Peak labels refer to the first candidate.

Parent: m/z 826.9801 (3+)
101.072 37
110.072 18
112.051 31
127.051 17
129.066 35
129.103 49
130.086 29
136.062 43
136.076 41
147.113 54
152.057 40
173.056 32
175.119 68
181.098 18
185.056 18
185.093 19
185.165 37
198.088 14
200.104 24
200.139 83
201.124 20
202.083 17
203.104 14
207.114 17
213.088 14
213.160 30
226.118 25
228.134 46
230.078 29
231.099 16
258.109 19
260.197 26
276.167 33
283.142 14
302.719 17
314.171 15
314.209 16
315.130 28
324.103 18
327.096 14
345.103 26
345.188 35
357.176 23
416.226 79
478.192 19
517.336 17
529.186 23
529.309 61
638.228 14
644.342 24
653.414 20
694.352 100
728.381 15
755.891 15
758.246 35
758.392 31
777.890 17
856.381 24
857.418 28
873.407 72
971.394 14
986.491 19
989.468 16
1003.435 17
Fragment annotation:
  175.119 y1
  276.167 y2
  971.394 y8
  129.066 b2
  200.104 b3
  315.130 b4
  478.192 b5
  638.228 b6
  345.188 y3-H3PO4
  416.226 y4-H3PO4
  529.309 y5-H3PO4
  644.342 y6-H3PO4
  758.392 y7-H3PO4
  873.407 y8-H3PO4
  986.491 y9-H3PO4
  101.072 a2
  258.109 int(AAD)
  345.103 int(DND)
  529.186 int(PSDND)
  136.076 Y immonium
Plausible peptides: {"GAADYC[+57.0215]PSDNDNDIDNDLAS[+79.9663]TR": "good, 90%", "GAADYC[+57.0215]PSDNDNDIDNDLAST[+79.9663]R": "speculative, 5%"}
Positional isomers that this scan does not fully resolve.
Elemental formula: C94H144N29O46PS | Theoretical neutral mass: 2477.9279 Da | Precursor error: -3.8 ppm | Matched intensity: 37% | Precursor neutral mass: 2477.918 Da

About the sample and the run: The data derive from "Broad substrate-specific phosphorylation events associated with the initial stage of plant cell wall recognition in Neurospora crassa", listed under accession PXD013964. The sample was obtained from Neurospora crassa. Sample details: strain: FGSC 2489; genotype: wild type; medium: Vogel's salts, pre-grown on 2% sucrose; treatment: D-xylose; dose: 2 mM; time: 2 minute; extract: IMAC phosphopeptide enrichment. Note that the instrument was Q Exactive.